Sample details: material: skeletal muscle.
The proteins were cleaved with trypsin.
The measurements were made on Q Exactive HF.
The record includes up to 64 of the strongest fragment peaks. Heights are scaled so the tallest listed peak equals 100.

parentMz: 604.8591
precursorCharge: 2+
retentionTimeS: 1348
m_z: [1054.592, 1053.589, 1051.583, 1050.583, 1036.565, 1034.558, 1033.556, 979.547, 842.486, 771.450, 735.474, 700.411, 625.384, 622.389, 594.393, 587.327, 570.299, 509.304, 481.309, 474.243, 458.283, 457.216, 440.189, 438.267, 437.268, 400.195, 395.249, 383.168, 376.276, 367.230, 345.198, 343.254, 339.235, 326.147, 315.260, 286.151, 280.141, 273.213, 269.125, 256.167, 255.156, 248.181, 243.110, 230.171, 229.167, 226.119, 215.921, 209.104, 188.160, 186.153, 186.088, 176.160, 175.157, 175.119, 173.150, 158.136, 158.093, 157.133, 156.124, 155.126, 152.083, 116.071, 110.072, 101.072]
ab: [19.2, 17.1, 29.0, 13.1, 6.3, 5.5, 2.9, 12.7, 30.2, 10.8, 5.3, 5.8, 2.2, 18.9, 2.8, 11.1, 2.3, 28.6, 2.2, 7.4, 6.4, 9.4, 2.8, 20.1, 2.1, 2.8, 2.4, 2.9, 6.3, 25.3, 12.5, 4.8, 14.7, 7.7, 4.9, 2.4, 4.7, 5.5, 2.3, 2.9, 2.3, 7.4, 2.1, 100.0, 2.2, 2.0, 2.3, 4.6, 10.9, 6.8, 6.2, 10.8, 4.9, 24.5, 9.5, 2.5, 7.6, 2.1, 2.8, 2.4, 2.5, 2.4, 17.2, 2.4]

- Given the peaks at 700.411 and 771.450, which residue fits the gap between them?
  For a gap of 71.039, the match is alanine (A), with residue mass 71.037.

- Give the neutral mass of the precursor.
  1207.704 Da, which is the difference m/z − 1.00728 multiplied by 2.

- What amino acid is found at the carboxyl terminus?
  Arginine, symbol R.

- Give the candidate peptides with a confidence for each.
  [+229.1629]-HAALLGGGQR (prob. 99%)

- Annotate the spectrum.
  230.171 = intact tag; 842.486 = y9+; 509.304 = b3+; 367.230 = b1+; 175.119 = y1+; 438.267 = b2+; 622.389 = b4+; 110.072 = H immonium; 339.235 = a1+; 587.327 = y6+; 771.450 = y8+; 457.216 = y5-NH3+; 158.093 = y1-NH3+; 474.243 = y5+; 186.088 = int. GQ; 700.411 = y7+; 735.474 = b5+; 256.167 = int. AAL; 594.393 = a4+; 400.195 = y4-NH3+; 101.072 = Q immonium; 286.151 = y2-NH3+; 570.299 = y6-NH3+; 481.309 = a3+; 243.110 = int. GGQ